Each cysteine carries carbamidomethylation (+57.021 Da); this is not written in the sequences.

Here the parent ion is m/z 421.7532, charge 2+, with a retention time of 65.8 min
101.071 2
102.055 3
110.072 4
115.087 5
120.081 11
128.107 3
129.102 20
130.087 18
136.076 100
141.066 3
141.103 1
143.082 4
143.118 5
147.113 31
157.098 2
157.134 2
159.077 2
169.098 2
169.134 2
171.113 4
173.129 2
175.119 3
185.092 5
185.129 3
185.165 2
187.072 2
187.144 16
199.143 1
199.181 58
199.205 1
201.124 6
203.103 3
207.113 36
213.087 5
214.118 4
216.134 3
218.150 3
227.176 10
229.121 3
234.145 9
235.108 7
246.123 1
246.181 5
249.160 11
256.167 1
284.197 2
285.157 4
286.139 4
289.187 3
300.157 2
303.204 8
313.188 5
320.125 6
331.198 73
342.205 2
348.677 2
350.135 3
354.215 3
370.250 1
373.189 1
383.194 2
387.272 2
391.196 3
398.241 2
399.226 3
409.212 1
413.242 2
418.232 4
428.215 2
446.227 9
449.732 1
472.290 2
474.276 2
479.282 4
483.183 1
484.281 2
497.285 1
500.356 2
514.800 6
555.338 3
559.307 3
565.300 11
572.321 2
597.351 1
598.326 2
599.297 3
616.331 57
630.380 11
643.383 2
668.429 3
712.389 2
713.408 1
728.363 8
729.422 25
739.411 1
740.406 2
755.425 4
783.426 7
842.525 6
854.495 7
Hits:
* LLGLDPSK | 0.99
Mods: none | Error: +1.1 ppm | Bonds covered: 7 of 7 | Stretches of unproven order: none
Ions assigned:
- y_1-H2O, 129.102
- y_1-NH3, 130.087
- internal-LG-CO, 143.118
- y_1, 147.113
- internal-PS-CO, 157.098
- internal-LG, 171.113
- internal-PS, 185.092
- a_2, 199.181
- internal-DP, 213.087
- y_2-H2O, 216.134
- b_2, 227.176
- y_2, 234.145
- b_3, 284.197
- internal-GLD, 286.139
- y_6-NH3++, 300.157
- y_3-H2O, 313.188
- y_3, 331.198
- internal-GLDP, 383.194
- internal-LGLD, 399.226
- p-NH3++, 413.242
- y_4-H2O, 428.215
- y_4, 446.227
- y_5, 559.307
- y_6-H2O, 598.326
- y_6, 616.331
- y_7-NH3, 712.389
- y_7, 729.422

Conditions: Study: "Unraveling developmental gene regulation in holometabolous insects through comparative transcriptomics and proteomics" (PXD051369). The sample material stems from Bombyx mori. Sample conditions: material: whole animal; time: pupa, day 3 post-pupation; stage: pupa. Protease used: trypsin. Instrument: Orbitrap Exploris 480, HCD.